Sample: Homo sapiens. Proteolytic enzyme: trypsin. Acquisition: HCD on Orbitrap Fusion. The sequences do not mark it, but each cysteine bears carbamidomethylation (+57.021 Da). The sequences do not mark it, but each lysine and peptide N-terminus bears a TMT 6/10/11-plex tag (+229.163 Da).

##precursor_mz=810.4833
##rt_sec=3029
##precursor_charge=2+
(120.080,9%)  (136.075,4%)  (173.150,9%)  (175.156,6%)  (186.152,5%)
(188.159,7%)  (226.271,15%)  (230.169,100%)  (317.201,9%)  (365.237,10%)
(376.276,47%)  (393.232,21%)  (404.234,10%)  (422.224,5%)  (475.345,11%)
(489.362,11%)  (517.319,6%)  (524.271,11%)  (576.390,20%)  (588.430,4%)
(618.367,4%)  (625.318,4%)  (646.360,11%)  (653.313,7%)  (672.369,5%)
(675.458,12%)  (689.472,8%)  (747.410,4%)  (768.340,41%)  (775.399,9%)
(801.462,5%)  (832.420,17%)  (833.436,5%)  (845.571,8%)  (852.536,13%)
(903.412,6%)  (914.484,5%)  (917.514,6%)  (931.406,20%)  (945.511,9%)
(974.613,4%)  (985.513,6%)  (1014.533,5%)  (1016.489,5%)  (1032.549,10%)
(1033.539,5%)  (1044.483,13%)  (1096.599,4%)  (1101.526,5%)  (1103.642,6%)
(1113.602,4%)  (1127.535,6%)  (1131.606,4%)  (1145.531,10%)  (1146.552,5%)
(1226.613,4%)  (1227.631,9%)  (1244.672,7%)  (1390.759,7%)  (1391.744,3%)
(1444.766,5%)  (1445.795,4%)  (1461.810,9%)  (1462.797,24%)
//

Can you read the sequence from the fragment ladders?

The precursor sits at m/z 810.4833 with charge 2+, so the neutral mass is 1618.952 Da.

The y ions, taken from the C-terminus, build up from water plus a proton (19.018):
y1 376.276: +357.258 = K(+229.16)
y2 489.362: +113.086 = L/I
y3 588.430: +99.068 = V
y4 675.458: +87.028 = S
y6 845.571: +170.113 = a gap that may be A + V, or G + L/I (this step gives no order)
y7 974.613: +129.042 = E
y8 1103.642: +129.029 = E
Intact peptide (MH+) less the final y ion: 516.32 = a gap that may be M + R, after taking off the terminal +229.16 (this step gives no order)

Take a proton (1.007) as the start and read the b series from the N-terminus:
b1 317.201: +316.194 = S with the terminal +229.16
b2 404.234: +87.033 = S
b3 517.319: +113.085 = L/I
b4 646.360: +129.041 = E
b5 775.399: +129.039 = E
b6 832.420: +57.021 = G
b7 945.511: +113.091 = L/I
b8 1032.549: +87.038 = S
b9 1131.606: +99.057 = V
b10 1244.672: +113.066 = L/I
Going from the last b ion to the whole peptide (MH+ minus water): 357.28 = K(+229.16)

It matches SSLEEGISVLK, which is 1618.955 Da by calculation. The mass differences alone cannot distinguish L from I.

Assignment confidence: near certain
Marked peaks:
| m/z | ion |
|---|---|
| 376.276 | y1 +K |
| 489.362 | y2 +L |
| 588.430 | y3 +V |
| 675.458 | y4 +S |
| 845.571 | y6 +GI |
| 974.613 | y7 +E |
| 1103.642 | y8 +E |
| 317.201 | b1 +S |
| 404.234 | b2 +S |
| 517.319 | b3 +L |
| 646.360 | b4 +E |
| 775.399 | b5 +E |
| 832.420 | b6 +G |
| 945.511 | b7 +I |
| 1032.549 | b8 +S |
| 1131.606 | b9 +V |
| 1244.672 | b10 +L |
| 1014.533 | b8-18 |
| 1113.602 | b9-18 |
| 618.367 | a4 |
| 747.410 | a5 |
| 917.514 | a7 |
| 230.169 | tag ion |